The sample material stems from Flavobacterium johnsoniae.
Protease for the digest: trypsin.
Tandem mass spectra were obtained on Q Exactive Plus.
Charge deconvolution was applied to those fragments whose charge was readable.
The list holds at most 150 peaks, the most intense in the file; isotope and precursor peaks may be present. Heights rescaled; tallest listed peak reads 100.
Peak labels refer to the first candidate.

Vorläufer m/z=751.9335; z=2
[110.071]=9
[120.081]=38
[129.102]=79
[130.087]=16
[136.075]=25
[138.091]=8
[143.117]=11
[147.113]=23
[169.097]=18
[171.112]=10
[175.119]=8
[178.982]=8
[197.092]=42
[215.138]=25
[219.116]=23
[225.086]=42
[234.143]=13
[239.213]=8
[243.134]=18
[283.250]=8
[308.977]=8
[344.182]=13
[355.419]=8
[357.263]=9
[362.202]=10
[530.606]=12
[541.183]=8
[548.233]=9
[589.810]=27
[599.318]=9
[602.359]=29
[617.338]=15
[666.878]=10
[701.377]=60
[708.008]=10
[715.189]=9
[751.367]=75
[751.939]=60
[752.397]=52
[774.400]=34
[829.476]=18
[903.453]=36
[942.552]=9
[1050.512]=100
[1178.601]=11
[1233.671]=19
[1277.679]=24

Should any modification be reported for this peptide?
No, none.

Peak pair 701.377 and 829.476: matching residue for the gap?
Subtraction gives 128.099, which matches the residue mass of lysine (K) (128.095).

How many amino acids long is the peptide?
15 amino acid residues.

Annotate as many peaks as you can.
147.113 is y1, 234.143 is y2, 362.202 is y4, 701.377 is y7, 829.476 is y8, 942.552 is y9, 1233.671 is y12, 617.338 is y12^2, 666.878 is y13^2, 171.112 is b2, 129.102 is y1-H2O, 130.087 is y1-NH3, 143.117 is a2, 120.081 is immonium F

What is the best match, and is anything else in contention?
GLVGSFLKPEIGASK
Certainty: very strong, 99%

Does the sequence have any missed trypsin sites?
It has none.

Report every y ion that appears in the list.
y1, y2, y4, y7, y8, y9, y12 and y13.

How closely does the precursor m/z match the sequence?
The mass error is +1.3 ppm, as the calculated m/z is 751.9325.